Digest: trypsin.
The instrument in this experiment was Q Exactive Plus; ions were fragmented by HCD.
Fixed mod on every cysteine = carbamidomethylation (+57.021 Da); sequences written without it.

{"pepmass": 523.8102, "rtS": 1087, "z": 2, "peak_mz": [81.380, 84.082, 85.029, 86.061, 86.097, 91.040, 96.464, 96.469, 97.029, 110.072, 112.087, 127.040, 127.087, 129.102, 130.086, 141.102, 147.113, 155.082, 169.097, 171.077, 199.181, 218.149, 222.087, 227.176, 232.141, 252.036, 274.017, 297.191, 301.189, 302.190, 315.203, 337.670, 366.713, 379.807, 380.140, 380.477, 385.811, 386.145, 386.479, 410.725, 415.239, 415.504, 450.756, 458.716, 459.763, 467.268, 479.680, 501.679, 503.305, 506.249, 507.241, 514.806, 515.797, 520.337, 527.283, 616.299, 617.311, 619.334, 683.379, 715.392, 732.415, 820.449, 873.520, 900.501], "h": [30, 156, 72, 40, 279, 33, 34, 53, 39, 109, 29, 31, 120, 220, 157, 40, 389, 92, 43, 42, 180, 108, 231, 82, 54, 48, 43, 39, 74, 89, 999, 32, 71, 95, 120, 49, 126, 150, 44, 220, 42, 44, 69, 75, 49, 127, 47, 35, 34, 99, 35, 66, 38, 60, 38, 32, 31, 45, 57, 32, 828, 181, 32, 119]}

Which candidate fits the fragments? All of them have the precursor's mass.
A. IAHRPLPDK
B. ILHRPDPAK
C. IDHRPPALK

Option B.

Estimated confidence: 99%
Fragment assignments: K-NH3 immonium 84.082; L/I immonium 86.097; H immonium 110.072; R-NH3 immonium 112.087; y1-H2O 129.102; y1-NH3 130.086; internal PA-CO 141.102; y1 147.113; internal PA 169.097; a2 199.181; y2 218.149; b2 227.176; y3-H2O 297.191; y3 315.203; b6 2+ 366.713; y7 2+ 410.725; b7 2+ 415.239; b8 2+ 450.756; y8 2+ 467.268; b4-NH3 503.305; internal HRPD 506.249; precursor-H2O 2+ 514.806; b4 520.337; y5 527.283; y6 683.379; b6-NH3 715.392; b6 732.415; y7 820.449; b8 900.501